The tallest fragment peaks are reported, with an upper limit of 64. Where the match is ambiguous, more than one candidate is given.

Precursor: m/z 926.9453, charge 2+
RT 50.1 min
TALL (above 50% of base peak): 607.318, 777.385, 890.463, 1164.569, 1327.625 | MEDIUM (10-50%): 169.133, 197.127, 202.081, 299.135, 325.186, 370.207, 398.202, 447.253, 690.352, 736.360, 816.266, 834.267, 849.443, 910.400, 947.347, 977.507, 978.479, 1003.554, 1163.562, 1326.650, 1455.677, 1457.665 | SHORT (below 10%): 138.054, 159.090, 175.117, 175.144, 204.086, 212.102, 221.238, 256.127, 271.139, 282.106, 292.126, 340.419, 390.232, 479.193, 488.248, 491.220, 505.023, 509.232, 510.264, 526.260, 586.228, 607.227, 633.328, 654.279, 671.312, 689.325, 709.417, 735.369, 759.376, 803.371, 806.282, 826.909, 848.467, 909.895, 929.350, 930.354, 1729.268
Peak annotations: 175.117 [y1] | 510.264 [y4] | 607.318 [y5] | 736.360 [y6] | 849.443 [y7] | 978.479 [y8] | 1164.569 [y9] | 1327.625 [y10] | 1455.677 [y11] | 202.081 [b2] | 299.135 [b3] | 398.202 [b4] | 526.260 [b5] | 689.325 [b6] | 282.106 [b3-NH3] | 509.232 [b5-NH3] | 671.312 [b6-H2O] | 271.139 [a3] | 370.207 [a4] | 169.133 [internal PV-CO] | 197.127 [internal PV] | 212.102 [internal NP] | 292.126 [internal QY] | 325.186 [internal PVQ] | 479.193 [internal YWE] | 488.248 [internal PVQY] | 803.371 [internal PVQYWE] | 159.090 [immonium W]
Top hit: SNPVQYWEIQ[Deamidated]PSTFR
P(correct): 0.99
Other contenders: none found
Modifications: deamidation on Q10 | Theoretical neutral mass: 1851.8792 Da | Error: -1.7 ppm | Share of listed intensity explained: 56% | Backbone bonds with an ion: 11 of 14 | Source protein: Decorin (DCN, P07585) | Residues: 331-345 | Protein's organism: Homo sapiens | Precursor neutral mass: 1851.876 Da

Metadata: Organism of origin: Homo sapiens. Note that fragmentation was by HCD.